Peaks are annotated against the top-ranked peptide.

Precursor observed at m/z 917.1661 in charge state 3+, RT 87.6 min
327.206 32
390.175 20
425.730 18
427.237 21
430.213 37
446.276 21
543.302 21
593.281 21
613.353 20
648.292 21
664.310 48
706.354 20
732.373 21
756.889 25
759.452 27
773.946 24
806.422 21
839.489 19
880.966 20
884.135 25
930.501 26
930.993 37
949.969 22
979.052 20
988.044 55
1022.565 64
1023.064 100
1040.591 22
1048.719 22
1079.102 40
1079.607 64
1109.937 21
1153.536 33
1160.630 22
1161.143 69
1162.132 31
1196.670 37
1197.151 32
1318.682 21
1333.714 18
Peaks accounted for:
839.489 y(7)
880.966 y(17)++
930.501 y(18)++ +V
1022.565 y(20)++ +AI
1079.102 y(21)++ +L
1160.630 y(22)++ +Y
1318.682 y(25)++ +NMA
430.213 b(4)
593.281 b(5) +Y
706.354 b(6) +L
1023.064 y(20)++ isotope
1079.607 y(21)++ isotope
Top candidate: INMAYLAIVGSHAVN(deam)GVAQIHSELLK
Confidence: possible, 45%
Other contenders: INMAYLAIVGSHAVNGVAQ(deam)IHSELLK (possible, 40%); something unlisted (unlikely, 15%)
The doubt is over which residue is modified.

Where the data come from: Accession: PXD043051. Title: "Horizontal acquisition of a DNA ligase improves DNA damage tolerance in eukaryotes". The sample was taken from Adineta vaga. Bdelloid rotifer Adineta vaga was exposed to X-ray radiation and its soluble proteome was compared with non-irradiated animals at several times after irradiation. The aim was to find proteins induced by ionizing radiation, such as a horizontally acquired DNA ligase. The enzyme used for digestion was trypsin. Acquisition was done on timsTOF Pro.